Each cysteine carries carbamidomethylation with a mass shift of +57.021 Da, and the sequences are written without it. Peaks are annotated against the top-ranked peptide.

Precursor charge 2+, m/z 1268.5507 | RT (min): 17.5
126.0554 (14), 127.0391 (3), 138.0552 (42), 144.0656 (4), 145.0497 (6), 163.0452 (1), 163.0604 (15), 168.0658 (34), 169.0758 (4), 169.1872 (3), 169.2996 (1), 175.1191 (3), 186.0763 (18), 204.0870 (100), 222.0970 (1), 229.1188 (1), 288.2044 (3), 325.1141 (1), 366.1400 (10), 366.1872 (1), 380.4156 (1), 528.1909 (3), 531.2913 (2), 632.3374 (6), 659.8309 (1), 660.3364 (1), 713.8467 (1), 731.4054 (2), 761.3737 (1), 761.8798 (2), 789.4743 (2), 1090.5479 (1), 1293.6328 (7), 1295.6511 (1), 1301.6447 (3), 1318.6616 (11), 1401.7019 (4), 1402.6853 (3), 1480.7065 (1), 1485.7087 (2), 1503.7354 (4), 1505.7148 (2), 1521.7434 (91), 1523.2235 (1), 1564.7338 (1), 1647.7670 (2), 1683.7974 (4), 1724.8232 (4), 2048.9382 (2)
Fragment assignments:
- 175.12: y1 +R
- 288.20: y2 +L
- 531.29: y4 +NE
- 632.34: y5 +T
- 731.41: y6 +V
- 1090.55: y10
- 229.12: b2 +ID
- 138.06: ox HexNAc fragment
- 144.07: ox HexNAc fragment
- 168.07: ox HexNAc-2H2O
- 186.08: ox HexNAc-H2O
- 204.09: ox HexNAc
- 366.14: ox HexHexNAc
- 528.19: ox Hex2HexNAc
- 659.83: Y0^2+
- 761.37: Y1^2+
- 1318.66: Y0
- 1521.74: Y1
- 1724.82: Y2
- 2048.94: Y4
- 660.34: Y0^2+ 13C
- 761.88: Y1^2+ 13C
Putative peptide: IDSTGN(HexNAc2Hex5)VTNELR selected as M+1 (confidence 90%)
Theoretical neutral mass: 2534.0753 Da; Source protein: Attractin (ATRN, O75882); Protein's organism: Homo sapiens; Observed mass: 2535.087 Da (M+1 peak)

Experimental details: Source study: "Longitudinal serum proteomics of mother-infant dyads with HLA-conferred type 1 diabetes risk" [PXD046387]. Species: Homo sapiens. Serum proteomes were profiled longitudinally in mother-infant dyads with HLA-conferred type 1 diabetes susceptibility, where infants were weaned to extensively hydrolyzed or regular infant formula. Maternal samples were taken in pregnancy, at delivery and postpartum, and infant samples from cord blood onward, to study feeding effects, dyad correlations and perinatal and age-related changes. Experimental condition: material: serum; clinical group: HLA-conferred type 1 diabetes risk; time: time of delivery. The enzyme used for digestion was trypsin. Mass spectrometer: Q Exactive HF. Fragmentation method: HCD.